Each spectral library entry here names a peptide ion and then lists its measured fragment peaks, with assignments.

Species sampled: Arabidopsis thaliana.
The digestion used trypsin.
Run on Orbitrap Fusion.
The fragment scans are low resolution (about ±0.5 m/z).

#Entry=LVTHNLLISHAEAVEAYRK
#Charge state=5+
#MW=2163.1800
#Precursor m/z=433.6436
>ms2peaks
156.97 : 60
158.97 : 64
166.04 : 81
166.97 : 342
173.04 : 117
175.08 : 181
178.13 : 101
183.04 : 106
184.06 : 61
185.09 : 513 (a(2))
186.11 : 69
193.08 : 70
195.00 : 275
195.98 : 46
197.10 : 253
199.16 : 99
200.20 : 143
201.08 : 165
207.12 : 171
207.96 : 76
208.92 : 252
210.22 : 60
211.01 : 148
213.05 : 139 (b(2))
217.05 : 56
221.96 : 77
224.09 : 67
225.05 : 297
226.09 : 52
228.04 : 53
229.13 : 47
234.34 : 47
235.12 : 53
239.06 : 332
239.42 : 85
252.09 : 168
269.05 : 239
269.38 : 166 (y(4)++)
272.10 : 159
303.10 : 210 (y(2))
320.14 : 126
324.71 : 216
326.67 : 99
338.09 : 213
347.14 : 101
353.04 : 114
388.24 : 157
392.93 : 194
398.25 : 171
409.17 : 414
415.05 : 186
425.21 : 173
459.24 : 192
466.28 : 903 (y(3))
488.98 : 212
499.25 : 196
518.78 : 216 (y(9)++)
537.29 : 999 (y(4))
538.17 : 440 (y(4) 13C)
543.87 : 346
544.36 : 226
587.15 : 288
594.24 : 487
595.23 : 264
608.31 : 322
643.84 : 279
648.36 : 268 (y(5)-H2O)
666.43 : 680 (y(5))
667.29 : 320 (y(5) 13C)
672.19 : 292
672.53 : 359
687.30 : 311 (y(12)++)
722.48 : 99
744.31 : 74
761.55 : 239
765.48 : 70 (y(6))
791.43 : 152 (b(7))
800.44 : 111 (y(14)++)
805.42 : 72 (b(15)-H2O++)
835.48 : 88
836.45 : 169 (y(7))
837.45 : 307
850.56 : 54
857.47 : 88 (y(15)++)
878.47 : 55
890.33 : 54
908.39 : 98
909.57 : 71
948.61 : 64
950.48 : 72
958.52 : 53
965.46 : 217 (y(8))
966.43 : 93 (y(8) 13C)
967.08 : 49
967.73 : 50
1036.56 : 250 (y(9))
1037.36 : 55
1037.66 : 148
1187.66 : 58
1288.71 : 48
How sure: almost certain, 98%